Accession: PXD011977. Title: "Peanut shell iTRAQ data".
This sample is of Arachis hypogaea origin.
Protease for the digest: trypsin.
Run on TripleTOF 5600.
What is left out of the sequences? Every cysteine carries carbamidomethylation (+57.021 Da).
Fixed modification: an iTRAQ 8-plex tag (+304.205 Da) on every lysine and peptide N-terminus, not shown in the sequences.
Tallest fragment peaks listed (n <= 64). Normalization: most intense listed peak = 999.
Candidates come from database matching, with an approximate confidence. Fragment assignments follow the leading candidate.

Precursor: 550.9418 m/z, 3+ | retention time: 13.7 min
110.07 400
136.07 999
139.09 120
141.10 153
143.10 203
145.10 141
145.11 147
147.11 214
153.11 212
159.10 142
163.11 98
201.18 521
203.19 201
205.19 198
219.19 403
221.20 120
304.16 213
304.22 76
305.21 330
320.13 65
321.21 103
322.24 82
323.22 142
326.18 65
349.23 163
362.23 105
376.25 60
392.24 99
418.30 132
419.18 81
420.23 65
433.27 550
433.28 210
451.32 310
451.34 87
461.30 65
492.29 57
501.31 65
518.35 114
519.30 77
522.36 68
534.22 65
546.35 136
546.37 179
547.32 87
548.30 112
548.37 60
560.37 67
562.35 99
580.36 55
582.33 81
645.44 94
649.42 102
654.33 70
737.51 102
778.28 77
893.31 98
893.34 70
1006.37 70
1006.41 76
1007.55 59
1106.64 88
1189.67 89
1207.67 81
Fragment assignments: 304.16 is y2; 419.18 is y3; 534.22 is y4; 778.28 is y6; 893.31 is y7; 1006.41 is y8; 433.27 is b1; 546.35 is b2; 518.35 is a2; 305.21 is whole tag
Candidate peptides:
- QLVLDEDDDER | 0.90
Mods: only the fixed ones | Share of listed intensity explained: 18% | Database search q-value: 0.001